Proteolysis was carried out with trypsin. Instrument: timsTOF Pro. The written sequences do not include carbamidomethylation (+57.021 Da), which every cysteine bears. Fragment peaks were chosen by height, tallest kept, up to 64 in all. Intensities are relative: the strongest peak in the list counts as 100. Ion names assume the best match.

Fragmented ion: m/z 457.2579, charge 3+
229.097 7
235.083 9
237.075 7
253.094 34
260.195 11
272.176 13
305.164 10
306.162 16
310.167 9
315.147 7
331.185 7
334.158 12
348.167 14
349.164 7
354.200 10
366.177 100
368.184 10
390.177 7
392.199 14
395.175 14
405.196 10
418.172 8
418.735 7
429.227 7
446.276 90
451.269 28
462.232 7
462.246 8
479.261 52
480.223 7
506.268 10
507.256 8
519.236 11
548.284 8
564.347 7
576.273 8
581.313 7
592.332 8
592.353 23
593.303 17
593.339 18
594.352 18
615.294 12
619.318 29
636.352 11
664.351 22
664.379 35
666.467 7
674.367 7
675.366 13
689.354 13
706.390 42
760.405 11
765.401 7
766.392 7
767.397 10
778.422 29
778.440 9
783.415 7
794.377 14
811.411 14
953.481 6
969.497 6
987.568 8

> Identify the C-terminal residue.
It is lysine (K).

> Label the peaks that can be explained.
y2 +IK 260.195
y3 +W 446.276
y4 +F 593.339
y5 +A 664.379
y6 +N 778.422
b3 +IDH 366.177
b4 +L 479.261
b5 +L 592.353
b6 +N 706.390
y8-NH3 987.568
b3-H2O 348.167
b6-NH3 689.354
b7-NH3 760.405
a4 451.269
a5 564.347
DH internal 253.094
NAFW internal 519.236

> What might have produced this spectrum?
1) IDHLLNAFWIK (confidence 0.99)

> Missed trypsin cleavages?
Zero missed sites.

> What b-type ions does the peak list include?
b3, b4, b5 and b6.

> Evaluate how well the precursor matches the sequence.
-2.6 ppm, based on a calculated m/z of 457.2591.